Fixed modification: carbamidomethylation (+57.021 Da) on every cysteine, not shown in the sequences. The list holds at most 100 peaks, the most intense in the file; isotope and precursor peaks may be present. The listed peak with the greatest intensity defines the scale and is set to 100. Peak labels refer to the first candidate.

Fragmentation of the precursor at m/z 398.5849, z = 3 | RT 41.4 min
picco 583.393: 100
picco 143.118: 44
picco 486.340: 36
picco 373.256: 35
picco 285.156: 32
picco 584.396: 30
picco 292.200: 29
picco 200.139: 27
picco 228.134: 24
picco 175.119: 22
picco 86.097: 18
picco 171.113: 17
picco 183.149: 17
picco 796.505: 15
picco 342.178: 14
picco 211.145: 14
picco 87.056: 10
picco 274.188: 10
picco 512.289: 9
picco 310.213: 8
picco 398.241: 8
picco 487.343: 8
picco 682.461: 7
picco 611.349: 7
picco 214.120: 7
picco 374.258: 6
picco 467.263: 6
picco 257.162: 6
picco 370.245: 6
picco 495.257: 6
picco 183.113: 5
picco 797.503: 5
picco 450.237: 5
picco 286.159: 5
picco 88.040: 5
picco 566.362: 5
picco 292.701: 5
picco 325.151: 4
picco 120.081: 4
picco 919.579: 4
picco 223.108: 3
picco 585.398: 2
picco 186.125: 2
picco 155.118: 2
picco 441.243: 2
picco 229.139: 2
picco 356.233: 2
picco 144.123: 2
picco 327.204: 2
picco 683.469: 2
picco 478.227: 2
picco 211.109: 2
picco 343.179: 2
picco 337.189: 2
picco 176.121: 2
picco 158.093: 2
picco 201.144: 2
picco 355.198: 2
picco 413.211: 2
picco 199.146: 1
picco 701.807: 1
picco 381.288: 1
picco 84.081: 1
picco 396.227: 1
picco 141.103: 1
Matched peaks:
| m/z | ion |
|---|---|
| 175.119 | y1 |
| 274.188 | y2 |
| 373.256 | y3 |
| 486.340 | y4 |
| 583.393 | y5 |
| 292.200 | y5²⁺ |
| 682.461 | y6 |
| 796.505 | y7 |
| 171.113 | b2 |
| 285.156 | b3 |
| 611.349 | b6 |
| 158.093 | y1-NH3 |
| 356.233 | y3-NH3 |
| 566.362 | y5-NH3 |
| 495.257 | b5-NH3 |
| 143.118 | a2 |
| 257.162 | a3 |
| 183.149 | int. PL-CO |
| 186.125 | int. VN-CO |
| 199.146 | int. VV |
| 200.139 | int. NL-CO |
| 211.145 | int. PL |
| 214.120 | int. VN |
| 228.134 | int. NL |
| 310.213 | int. VPL |
| 327.204 | int. VNL |
| 342.178 | int. NLN |
| 441.243 | int. VNLN |
| 86.097 | imm L/I |
| 87.056 | imm N |
| 144.123 | a2+i |
| 176.121 | y1+i |
| 201.144 | int. NL-CO+i |
| 229.139 | int. NL+i |
| 286.159 | b3+i |
| 292.701 | y5²⁺+i |
| 343.179 | int. NLN+i |
| 374.258 | y3+i |
| 487.343 | y4+i |
| 584.396 | y5+i |
| 585.398 | y5+2i |
| 683.469 | y6+i |
| 797.503 | y7+i |
Best hit: AVNLNVPLVVR - 99%
Formula: C54H96N16O14; Precursor error: +3.1 ppm; Intensity explained: 89%; Neutral mass: 1192.733 Da

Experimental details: The sample analysed here came from Burkholderia sp. H5.7(2011). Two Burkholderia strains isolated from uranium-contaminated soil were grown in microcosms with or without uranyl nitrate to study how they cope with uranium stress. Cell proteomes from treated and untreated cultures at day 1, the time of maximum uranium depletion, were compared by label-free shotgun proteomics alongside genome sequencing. Recorded for this sample: strain: SRS-46; genome: SAMN08567954; material: cells; treatment: untreated (no uranium); dose: 0 µM uranium; time: 1 day; medium: 4 M medium with 0.04% yeast extract. Digestion protease: trypsin. Instrument of acquisition: Q Exactive.